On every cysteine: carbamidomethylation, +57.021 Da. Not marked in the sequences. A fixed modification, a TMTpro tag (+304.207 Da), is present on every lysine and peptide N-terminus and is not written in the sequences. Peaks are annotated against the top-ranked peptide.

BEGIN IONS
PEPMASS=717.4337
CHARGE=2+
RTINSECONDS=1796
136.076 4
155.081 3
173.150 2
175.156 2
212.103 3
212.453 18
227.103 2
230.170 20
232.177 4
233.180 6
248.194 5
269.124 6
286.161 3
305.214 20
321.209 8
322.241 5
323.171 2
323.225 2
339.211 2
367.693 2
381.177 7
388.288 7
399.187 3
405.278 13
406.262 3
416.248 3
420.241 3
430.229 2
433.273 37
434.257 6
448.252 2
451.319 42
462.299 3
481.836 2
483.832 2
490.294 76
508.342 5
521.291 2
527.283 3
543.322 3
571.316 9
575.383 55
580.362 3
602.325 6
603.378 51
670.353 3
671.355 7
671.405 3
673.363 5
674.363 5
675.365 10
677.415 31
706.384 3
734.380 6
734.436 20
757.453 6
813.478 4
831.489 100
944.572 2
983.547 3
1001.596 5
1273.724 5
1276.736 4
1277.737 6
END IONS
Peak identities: y1 +K = 451.32; y2 +E = 580.36; y3 +P = 677.42; y4 +G = 734.44; y5 +P = 831.49; y5^2 = 416.25; y6 +L = 944.57; y7 +G = 1001.60; b1 +Q = 433.27; b2 +G = 490.29; b3 +L = 603.38; b5 +PG = 757.45; b7 +PE = 983.55; y5-H2O = 813.48; a1 = 405.28; a2 = 462.30; a3 = 575.38; int PG = 155.08; int PE = 227.10; int PGPE = 381.18; intact tag = 305.21
Peptide call: QGLPGPEK (confidence 99%)
Formula: C52[13C]14H110N12[15N]4O18
Calculated monoisotopic mass: 1432.8535 Da
Intensity explained: 70%
Cleavages seen: 7 of 7
Observed mass: 1432.853 Da

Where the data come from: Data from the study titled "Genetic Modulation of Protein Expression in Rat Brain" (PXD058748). The sample was obtained from Rattus norvegicus. Recorded for this sample: material: whole brain. Protease for the digest: trypsin. Run on Orbitrap Fusion, fragmented with HCD.